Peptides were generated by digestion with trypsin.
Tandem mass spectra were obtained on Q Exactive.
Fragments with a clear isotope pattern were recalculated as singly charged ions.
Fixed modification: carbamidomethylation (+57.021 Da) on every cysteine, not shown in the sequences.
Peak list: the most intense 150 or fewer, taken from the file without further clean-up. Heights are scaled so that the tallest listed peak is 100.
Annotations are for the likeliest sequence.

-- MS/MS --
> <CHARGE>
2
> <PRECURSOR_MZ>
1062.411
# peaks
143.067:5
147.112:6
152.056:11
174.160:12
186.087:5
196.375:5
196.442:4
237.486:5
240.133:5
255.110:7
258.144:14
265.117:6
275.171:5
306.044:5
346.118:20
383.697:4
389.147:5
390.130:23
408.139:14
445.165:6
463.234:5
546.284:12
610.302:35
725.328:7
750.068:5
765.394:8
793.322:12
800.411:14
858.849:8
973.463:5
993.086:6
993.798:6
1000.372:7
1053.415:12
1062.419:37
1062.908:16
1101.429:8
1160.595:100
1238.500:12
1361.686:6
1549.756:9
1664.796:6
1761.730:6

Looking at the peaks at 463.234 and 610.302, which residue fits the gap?
The match is phenylalanine (F): gap 147.068, residue mass 147.068.

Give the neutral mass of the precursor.
In daltons, 2122.807, from (m/z − 1.00728) × 2.

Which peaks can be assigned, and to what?
147.112: y(1); 258.144: y(2)-NH3; 265.117: a(2); 275.171: y(2); 390.130: b(3)-H2O; 408.139: b(3); 463.234: y(4); 610.302: y(5); 725.328: y(6); 793.322: y(13)²⁺; 858.849: y(14)²⁺; 1000.372: y(8); 1053.415: precursor-H2O²⁺; 1101.429: y(9); 1238.500: y(10)

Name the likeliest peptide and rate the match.
EYDMFAEHTCN[Deamidated]DFGMQK (confident)

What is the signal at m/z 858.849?
The ion y(14)²⁺ accounts for m/z 858.849: the last 14 residues (MFAEHTCNDFGMQK), charge 2+.

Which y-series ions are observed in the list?
y1, y2, y4, y5, y6, y8, y9, y10, y13 and y14.

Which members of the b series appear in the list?
b3.

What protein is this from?
Propionyl-CoA carboxylase beta chain, mitochondrial (pccb-1, Q20676), residues 79 to 95.